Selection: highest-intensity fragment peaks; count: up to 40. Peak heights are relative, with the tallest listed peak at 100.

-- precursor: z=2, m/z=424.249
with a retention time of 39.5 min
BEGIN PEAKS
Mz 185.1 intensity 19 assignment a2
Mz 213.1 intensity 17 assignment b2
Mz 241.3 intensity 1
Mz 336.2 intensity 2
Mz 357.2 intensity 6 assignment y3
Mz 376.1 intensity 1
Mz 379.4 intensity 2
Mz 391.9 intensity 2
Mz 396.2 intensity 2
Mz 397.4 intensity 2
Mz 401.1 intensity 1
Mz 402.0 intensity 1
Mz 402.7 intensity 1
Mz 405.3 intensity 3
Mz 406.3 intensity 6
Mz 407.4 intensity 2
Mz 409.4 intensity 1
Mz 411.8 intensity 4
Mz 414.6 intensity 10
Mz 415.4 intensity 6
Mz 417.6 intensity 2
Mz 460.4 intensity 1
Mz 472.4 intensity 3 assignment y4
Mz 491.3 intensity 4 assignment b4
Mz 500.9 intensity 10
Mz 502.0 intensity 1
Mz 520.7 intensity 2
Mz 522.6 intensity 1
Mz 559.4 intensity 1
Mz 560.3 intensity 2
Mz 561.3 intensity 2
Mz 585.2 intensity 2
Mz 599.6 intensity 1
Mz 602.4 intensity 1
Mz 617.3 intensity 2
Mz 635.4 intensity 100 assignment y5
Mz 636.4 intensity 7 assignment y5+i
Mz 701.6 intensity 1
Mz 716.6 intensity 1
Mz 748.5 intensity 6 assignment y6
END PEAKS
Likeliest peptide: VIYN[Deamidated]IPK
Estimated confidence: about even, 50%
Could also be: VIYN[Deamidated]LPK (about even, 50%)
Mass alone cannot separate the I and L versions.

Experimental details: Synthetic consortia of gut-derived bacteria were grown as single cultures, pairwise cultures and four-member communities in YCFA medium with wheat straw fiber or fructose as the carbon source. Proteomes of cell pellets and supernatants were profiled to test how community partners, versus carbon source, shape each species' protein abundance and functional overlap. Recorded for this sample: medium: YCFA medium. Proteins were cut into peptides with trypsin. Fragmentation used: CID. MS2 resolution: low (0.5 m/z tolerance).